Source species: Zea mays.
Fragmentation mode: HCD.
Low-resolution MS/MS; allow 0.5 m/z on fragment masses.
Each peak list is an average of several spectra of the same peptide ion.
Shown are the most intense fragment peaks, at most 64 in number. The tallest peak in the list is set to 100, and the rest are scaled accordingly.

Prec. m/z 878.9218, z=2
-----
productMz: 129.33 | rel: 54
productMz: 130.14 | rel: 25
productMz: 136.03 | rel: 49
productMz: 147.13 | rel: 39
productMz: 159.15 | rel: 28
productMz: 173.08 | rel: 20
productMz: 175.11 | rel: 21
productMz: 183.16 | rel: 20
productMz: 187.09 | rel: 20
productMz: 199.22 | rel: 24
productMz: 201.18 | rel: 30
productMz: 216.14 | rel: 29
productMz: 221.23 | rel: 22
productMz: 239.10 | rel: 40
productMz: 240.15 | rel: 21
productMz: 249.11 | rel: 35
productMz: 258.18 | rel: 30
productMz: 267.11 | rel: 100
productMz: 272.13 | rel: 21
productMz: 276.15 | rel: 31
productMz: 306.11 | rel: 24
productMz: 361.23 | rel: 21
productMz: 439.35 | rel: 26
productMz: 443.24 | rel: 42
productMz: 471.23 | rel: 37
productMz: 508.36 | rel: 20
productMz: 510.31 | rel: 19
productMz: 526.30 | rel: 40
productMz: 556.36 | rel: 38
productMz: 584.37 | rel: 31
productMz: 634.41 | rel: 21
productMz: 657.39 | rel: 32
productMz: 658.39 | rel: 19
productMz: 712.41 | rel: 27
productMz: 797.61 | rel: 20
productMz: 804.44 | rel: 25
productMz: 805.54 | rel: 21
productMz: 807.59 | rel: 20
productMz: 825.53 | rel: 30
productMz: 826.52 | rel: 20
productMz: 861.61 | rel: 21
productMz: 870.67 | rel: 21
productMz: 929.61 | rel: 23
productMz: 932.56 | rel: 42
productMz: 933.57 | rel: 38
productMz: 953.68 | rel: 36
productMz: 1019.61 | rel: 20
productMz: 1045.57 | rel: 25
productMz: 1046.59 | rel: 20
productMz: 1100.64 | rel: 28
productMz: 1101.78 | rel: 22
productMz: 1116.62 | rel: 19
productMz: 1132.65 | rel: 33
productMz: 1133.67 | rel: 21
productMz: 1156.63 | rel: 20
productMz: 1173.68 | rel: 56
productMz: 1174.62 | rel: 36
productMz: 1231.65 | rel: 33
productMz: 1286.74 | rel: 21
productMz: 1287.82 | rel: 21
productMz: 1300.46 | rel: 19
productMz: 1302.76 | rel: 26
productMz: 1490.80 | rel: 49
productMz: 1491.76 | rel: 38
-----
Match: HEGFLGALGAFMSYEK
Certainty: 99%
PTMs: none
Calculated mass: 1755.8290 Da
Bonds covered: 12 of 15
Order not shown by the fragments: H1-E2, G3-F4, G9-A10
Peak identities: 267.11 (b2); 1173.68 (y11); 136.03 (Y immonium); 1490.80 (y14); 932.56 (y8); 443.24 (a4); 526.30 (y4); 239.10 (a2); 147.13 (y1); 1491.76 (y14+i); 556.36 (a5); 471.23 (b4); 1174.62 (y11+i); 953.68 (b10); 249.11 (b2-H2O); 1231.65 (b12); 657.39 (y5); 276.15 (y2); 584.37 (b5); 258.18 (y2-H2O); 825.53 (b8); 1100.64 (b11); 712.41 (b7); 439.35 (y3); 1045.57 (y9); 804.44 (y6); 306.11 (b3-H2O); 1101.78 (b11+i); 1286.74 (y12); 1046.59 (y9+i); 508.36 (y4-H2O); 826.52 (b8+i); 1156.63 (y11-NH3); 1116.62 (y10)